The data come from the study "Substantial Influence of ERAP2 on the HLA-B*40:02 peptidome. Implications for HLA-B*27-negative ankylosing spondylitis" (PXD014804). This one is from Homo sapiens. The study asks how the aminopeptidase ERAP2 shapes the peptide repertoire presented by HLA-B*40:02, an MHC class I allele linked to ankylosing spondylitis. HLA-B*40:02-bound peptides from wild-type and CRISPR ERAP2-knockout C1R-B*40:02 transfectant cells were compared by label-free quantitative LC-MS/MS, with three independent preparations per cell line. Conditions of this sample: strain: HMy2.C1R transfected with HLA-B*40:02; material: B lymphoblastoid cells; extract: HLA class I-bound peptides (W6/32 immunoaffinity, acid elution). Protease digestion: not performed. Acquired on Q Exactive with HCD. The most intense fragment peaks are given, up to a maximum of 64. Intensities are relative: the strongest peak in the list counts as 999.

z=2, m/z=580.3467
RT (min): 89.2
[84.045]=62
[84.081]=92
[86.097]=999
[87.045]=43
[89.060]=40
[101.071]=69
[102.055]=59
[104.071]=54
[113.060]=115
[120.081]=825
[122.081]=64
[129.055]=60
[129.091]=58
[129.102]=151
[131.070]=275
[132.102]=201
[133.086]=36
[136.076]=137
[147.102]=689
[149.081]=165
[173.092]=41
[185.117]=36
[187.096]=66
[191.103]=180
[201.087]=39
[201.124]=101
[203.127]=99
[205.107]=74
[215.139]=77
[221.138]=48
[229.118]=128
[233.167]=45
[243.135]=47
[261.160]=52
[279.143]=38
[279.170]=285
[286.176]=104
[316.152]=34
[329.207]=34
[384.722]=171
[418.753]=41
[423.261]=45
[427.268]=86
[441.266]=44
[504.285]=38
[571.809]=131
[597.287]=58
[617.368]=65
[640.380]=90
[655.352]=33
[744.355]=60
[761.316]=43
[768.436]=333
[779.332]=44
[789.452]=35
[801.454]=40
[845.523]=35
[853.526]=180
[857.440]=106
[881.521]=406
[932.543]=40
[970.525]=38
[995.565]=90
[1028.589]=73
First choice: IERLQQIFL
Confidence: 0.99
Could also be: none found
Monoisotopic mass: 1158.6761 Da
Intensity explained: 49%
Bond coverage: 5 of 8
Source protein: Nuclear cap-binding protein subunit 1 (NCBP1, Q09161)
Species: Homo sapiens
Measured neutral mass: 1158.679 Da
Stretches of unproven order: I1-E2, R3-Q5
Peak annotations:
ion	m/z
y1	132.102
y2	279.170
b2	243.135
b5	640.380
b6	768.436
b6++	384.722
b7	881.521
b7++	441.266
b8	1028.589
y2-H2O	261.160
a2	215.139
a7	853.526
immonium E-H2O	84.045
immonium L/I	86.097
immonium Q	101.071
immonium E	102.055
immonium F	120.081